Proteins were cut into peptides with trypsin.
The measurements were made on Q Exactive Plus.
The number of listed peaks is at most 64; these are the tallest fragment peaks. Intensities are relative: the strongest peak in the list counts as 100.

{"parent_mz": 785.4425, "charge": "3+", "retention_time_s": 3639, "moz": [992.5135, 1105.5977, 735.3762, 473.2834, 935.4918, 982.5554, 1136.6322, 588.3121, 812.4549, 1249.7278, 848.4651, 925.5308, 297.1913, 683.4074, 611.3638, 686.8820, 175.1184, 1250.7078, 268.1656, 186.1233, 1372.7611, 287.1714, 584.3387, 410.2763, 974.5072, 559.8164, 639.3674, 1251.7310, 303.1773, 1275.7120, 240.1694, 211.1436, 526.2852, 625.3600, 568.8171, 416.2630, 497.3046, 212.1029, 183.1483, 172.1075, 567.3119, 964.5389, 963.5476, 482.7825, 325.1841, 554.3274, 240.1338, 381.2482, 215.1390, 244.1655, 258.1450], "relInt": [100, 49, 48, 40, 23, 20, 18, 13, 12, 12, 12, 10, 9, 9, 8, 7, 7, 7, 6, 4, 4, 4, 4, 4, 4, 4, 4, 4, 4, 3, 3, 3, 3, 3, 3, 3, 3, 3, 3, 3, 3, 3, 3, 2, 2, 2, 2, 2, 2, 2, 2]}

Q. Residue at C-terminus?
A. Arginine, written R.

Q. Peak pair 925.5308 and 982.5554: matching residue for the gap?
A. Observed 57.0246, residue mass 57.0215, matched to glycine (G).

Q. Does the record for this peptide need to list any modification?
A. None.

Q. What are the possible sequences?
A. TGKPLSVELGPGILGSIFDGIQR (confident)

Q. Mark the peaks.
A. y1 at 175.1184, internal PL-CO at 183.1483, internal GK at 186.1233, internal PL at 211.1436, internal GPG at 212.1029, internal LGS-H2O at 240.1338, internal LGS at 258.1450, internal LGP at 268.1656, b3 at 287.1714, y2 at 303.1773, internal LGPG at 325.1841, internal PGIL at 381.2482, y3 at 416.2630, y4 at 473.2834, b10-H2O++ at 482.7825, b5 at 497.3046, internal PLSVE at 526.2852, b12-H2O++ at 559.8164, b6-NH3 at 567.3119, b12++ at 568.8171, b6 at 584.3387, y5 at 588.3121, b13++ at 625.3600, internal PLSVEL at 639.3674, b7 at 683.4074, y13++ at 686.8820, y6 at 735.3762, b8 at 812.4549, y7 at 848.4651, b9 at 925.5308, y8 at 935.4918, b10-H2O at 964.5389, y9-H2O at 974.5072, b10 at 982.5554, y9 at 992.5135, y10 at 1105.5977, b12 at 1136.6322, b13 at 1249.7278, y12 at 1275.7120, y13 at 1372.7611

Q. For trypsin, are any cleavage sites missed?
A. The peptide contains none.